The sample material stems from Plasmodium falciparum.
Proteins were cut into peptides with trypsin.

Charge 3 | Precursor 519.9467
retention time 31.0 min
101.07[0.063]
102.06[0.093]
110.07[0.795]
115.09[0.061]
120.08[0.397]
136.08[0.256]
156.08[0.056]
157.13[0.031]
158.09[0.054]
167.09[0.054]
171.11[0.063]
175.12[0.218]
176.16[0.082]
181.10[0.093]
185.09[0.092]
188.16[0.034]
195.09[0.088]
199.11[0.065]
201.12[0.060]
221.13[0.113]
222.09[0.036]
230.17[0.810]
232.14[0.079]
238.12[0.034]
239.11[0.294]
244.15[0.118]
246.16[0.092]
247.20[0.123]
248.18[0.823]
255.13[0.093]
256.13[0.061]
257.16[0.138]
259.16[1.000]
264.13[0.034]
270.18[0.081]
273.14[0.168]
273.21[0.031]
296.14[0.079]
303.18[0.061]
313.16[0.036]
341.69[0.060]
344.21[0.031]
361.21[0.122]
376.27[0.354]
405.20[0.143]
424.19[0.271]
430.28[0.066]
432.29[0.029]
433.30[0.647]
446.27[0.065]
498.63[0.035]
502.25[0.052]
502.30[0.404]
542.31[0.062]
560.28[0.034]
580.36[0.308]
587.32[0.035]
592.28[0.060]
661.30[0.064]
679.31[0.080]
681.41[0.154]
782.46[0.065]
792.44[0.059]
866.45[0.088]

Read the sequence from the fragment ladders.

The precursor ion (m/z 519.9467, charge 3+) has a neutral mass of 1556.818 Da.

y ions in order from the C-terminus, measured from water plus a proton (19.018):
y1 376.27: +357.25 = K(+229.16)
y2 433.30: +57.03 = G
y3 580.36: +147.06 = F
y4 681.41: +101.05 = T
y5 782.46: +101.05 = T
What is left from the last y ion to MH+: 775.37 = a stretch that the mass alone does not identify

b series (read from the N-terminus; start 1.007, a proton):
b2 239.11: +238.10 = a gap consistent with H + T
b3 296.14: +57.03 = G
b4 424.19: +128.05 = Q
b6 592.28: +168.09 = a gap consistent with A + P
b7 679.31: +87.03 = S

Between the cleavages of b 679.31 and y 782.46, by the precursor mass: 97.06 = P

What the steps support is (238.10 Da)GQ(168.09 Da)SPTTFGK[TMT6plex]; they leave the rest open.

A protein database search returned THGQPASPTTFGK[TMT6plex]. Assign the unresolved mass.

TH weighs 238.107, for the gap of 238.10.
PA weighs 168.090, for the gap of 168.09.
The whole peptide comes to 1556.815 Da, against 1556.818 measured.

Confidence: very high
Peak identities: imm Q 101.07, imm H 110.07, imm F 120.08, intact tag 230.17, int(PAS-H2O) 238.12, b2 239.11, int(PAS) 256.13, b3 296.14, y1 376.27, b4 424.19, y2 433.30, y3 580.36, b6 592.28, b7-H2O 661.30, b7 679.31, y4 681.41, y5 782.46